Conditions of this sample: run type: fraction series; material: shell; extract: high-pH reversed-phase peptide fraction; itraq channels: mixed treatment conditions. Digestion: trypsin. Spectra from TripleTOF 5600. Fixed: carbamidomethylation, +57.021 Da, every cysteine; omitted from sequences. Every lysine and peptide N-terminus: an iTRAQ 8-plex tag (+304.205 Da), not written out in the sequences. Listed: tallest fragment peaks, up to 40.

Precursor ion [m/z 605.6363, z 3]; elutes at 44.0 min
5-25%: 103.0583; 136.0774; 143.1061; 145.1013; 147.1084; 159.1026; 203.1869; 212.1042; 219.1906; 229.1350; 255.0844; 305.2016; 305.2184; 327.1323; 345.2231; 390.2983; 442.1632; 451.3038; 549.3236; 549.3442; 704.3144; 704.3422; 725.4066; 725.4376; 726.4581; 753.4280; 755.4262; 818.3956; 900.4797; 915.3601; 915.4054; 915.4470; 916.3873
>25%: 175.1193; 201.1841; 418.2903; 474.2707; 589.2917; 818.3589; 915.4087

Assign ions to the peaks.
175.12 (y1), 212.10 (internal PN), 345.22 (y3), 390.30 (a1), 418.29 (b1), 474.27 (y4), 549.34 (b2), 589.29 (y5), 704.31 (y6), 753.43 (b4), 818.36 (y7), 900.48 (b5), 915.41 (y8)

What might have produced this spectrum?
1) LMGFFPNDDEVAR - 99%

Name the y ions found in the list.
y1, y3, y4, y5, y6, y7 and y8.

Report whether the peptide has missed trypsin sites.
Count: 0.

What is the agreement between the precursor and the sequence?
Calculation gives m/z 605.6398, hence an error of -5.8 ppm.